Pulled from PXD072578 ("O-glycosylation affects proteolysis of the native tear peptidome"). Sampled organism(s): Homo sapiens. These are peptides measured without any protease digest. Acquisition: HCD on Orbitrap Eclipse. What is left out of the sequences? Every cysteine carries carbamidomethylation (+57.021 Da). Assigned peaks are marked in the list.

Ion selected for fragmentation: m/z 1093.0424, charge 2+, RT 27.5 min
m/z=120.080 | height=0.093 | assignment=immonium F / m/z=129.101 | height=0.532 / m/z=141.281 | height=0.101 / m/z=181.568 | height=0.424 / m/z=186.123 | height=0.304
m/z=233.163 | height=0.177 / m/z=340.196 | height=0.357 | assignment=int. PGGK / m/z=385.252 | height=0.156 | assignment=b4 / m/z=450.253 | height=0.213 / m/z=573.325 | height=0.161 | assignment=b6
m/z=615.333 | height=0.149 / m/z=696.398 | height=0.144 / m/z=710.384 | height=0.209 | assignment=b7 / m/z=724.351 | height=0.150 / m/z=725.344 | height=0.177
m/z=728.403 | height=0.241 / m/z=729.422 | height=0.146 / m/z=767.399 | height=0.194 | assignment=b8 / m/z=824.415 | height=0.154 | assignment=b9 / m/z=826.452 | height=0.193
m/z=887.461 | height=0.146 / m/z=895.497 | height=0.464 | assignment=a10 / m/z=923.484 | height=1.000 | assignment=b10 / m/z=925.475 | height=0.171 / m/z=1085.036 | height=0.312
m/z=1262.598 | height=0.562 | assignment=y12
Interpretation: KAGKGMHGGVPGGKQFIENGSE
Probability correct: 90%
Alternative assignments: -
Theoretical neutral mass: 2184.0746 Da; Mass error: -2.0 ppm; Matched intensity: 48%; Backbone bonds with an ion: 6 of 21; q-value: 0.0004